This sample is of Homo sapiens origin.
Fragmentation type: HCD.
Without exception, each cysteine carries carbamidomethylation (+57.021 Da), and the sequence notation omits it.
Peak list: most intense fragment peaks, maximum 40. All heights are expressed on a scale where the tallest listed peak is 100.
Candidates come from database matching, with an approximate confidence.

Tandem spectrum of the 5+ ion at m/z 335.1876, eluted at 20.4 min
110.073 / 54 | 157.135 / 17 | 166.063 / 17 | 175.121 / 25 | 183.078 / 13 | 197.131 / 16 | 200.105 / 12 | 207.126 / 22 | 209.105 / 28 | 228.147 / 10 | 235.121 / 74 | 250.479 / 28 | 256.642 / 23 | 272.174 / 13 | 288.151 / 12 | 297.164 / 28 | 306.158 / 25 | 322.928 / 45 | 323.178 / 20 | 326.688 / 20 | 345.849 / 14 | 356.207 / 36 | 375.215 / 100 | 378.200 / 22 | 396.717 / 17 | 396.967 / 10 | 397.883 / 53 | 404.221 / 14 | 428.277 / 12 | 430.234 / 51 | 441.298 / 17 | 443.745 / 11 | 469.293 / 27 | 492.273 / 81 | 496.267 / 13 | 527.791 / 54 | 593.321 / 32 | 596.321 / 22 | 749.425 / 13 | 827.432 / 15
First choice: no reliable match
Precursor neutral mass: 1670.902 Da